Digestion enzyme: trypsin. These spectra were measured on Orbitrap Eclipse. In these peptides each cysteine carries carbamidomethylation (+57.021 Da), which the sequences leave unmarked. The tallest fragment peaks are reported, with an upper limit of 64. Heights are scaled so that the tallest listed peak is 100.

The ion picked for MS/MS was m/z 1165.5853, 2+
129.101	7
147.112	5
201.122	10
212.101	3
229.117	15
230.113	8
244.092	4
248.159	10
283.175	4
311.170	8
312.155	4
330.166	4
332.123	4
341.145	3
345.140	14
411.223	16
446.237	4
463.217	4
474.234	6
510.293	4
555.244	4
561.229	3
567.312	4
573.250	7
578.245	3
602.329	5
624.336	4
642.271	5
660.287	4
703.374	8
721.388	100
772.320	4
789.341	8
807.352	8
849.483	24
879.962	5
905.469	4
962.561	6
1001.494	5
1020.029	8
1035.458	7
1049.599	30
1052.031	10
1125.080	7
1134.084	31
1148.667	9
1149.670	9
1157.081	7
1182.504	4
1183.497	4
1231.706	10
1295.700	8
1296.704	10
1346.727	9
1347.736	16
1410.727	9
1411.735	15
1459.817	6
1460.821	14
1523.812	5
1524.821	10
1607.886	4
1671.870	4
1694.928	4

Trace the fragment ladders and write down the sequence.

Neutral precursor mass: 2329.156 Da, from m/z 1165.5853 at charge 2+.

y series, read from the C-terminus, starting from water plus a proton (19.018):
y1 147.112: +128.094 = K
y2 248.159: +101.047 = T
y3 411.223: +163.064 = Y
y4 510.293: +99.070 = V
y5 567.312: +57.019 = G
y6 624.336: +57.024 = G
y7 721.388: +97.052 = P
y8 849.483: +128.095 = K
y9 962.561: +113.078 = L/I
y10 1049.599: +87.038 = S
y11 1148.667: +99.068 = V
y12 1295.700: +147.033 = M(+15.99)
y13 1410.727: +115.027 = D
y14 1523.812: +113.085 = L/I
Interval from the last y ion to the full peptide (MH+): 806.35 = a stretch of undetermined residues

b-ion series, N-terminus onward, starting at 1.007 (a proton):
b2 229.117: +228.110 = possibly D + L/I, or E + V, or M + P
b3 330.166: +101.049 = T
b5 573.250: +243.084 = possibly D + Q, or E + N, or G + W
b6 660.287: +87.037 = S
b7 807.352: +147.065 = F
b9 1035.458: +228.106 = possibly D + L/I, or E + V, or M + P
b10 1182.504: +147.046 = M(+15.99)

Together the steps give {228.110}T{243.084}SFLDM(+15.99)VSLKPGGVYTK, with each open stretch written as its mass. L stands for leucine or isoleucine, which have the same mass.

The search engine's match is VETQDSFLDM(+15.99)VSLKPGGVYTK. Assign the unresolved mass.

VE weighs 228.111, for the gap of 228.110.
QD weighs 243.086, for the gap of 243.084.
Whole peptide: calculated 2329.151 Da, measured 2329.156.

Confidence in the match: confident
Peak annotations:
y1	147.112
y2	248.159
y3	411.223
y4	510.293
y5	567.312
y6	624.336
y7	721.388
y8	849.483
y9	962.561
y10	1049.599
y11	1148.667
y12	1295.700
y13	1410.727
y14	1523.812
b2	229.117
b3	330.166
b5	573.250
b6	660.287
b7	807.352
b9	1035.458
b10	1182.504
y1-H2O	129.101
y7-H2O	703.374
y12-CH4SO	1231.706
y13-CH4SO	1346.727
y14-CH4SO	1459.817
b3-H2O	312.155
b5-H2O	555.244
b6-H2O	642.271
b7-H2O	789.341
a2	201.122
internal-PGG	212.101
internal-TQ	230.113
internal-QD	244.092
internal-KPG	283.175
internal-PGGV	311.170
internal-TQD	345.140
internal-DSFL	463.217
internal-PGGVY	474.234
y11 isotope	1149.670
b10 isotope	1183.497
y12 isotope	1296.704